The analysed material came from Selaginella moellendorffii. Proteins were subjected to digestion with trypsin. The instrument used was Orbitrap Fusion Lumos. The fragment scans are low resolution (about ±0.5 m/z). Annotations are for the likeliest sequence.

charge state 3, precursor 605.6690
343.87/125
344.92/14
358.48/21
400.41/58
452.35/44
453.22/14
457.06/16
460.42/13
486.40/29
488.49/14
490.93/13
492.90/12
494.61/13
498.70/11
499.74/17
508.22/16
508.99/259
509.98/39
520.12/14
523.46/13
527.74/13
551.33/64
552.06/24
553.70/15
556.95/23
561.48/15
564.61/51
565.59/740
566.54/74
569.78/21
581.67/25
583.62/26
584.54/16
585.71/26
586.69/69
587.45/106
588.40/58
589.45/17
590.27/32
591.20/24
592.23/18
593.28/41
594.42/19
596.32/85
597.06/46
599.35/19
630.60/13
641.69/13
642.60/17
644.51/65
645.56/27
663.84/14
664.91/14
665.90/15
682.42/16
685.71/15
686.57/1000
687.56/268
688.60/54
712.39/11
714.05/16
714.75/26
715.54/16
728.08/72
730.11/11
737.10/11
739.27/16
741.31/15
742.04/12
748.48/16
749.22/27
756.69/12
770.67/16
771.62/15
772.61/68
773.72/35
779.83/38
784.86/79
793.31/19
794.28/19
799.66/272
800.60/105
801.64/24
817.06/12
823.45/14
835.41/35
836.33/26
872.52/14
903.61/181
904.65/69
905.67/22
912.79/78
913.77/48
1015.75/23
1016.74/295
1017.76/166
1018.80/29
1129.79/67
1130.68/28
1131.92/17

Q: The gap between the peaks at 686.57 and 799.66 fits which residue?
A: The gap comes to 113.09. The residue that fits is leucine or isoleucine (L/I), residue mass 113.08.

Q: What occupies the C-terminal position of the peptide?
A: K = lysine.

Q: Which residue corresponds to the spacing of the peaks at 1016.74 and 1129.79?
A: The gap is 113.05, which matches leucine or isoleucine (L/I), residue mass 113.08.

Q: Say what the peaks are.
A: 686.57 = y6, 343.87 = y6(2+), 799.66 = y7 +I, 400.41 = y7(2+), 912.79 = y8 +L, 586.69 = y11(2+) +AGM, 779.83 = y15(2+), 644.51 = b6, 772.61 = b8 +AG, 903.61 = b9 +M, 452.35 = b9(2+), 1016.74 = b10 +L, 508.99 = b10(2+), 1129.79 = b11 +I, 565.59 = b11(2+), 728.08 = b14(2+) +PEV, 645.56 = b6 isotope, 773.72 = b8 isotope, 800.60 = y7 isotope, 904.65 = b9 isotope, 913.77 = y8 isotope, 1017.76 = b10 isotope, 1130.68 = b11 isotope

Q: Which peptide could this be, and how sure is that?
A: WAMVGVAGMLIPEVLTK - secure

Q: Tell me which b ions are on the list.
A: b6, b8, b9, b10, b11 and b14.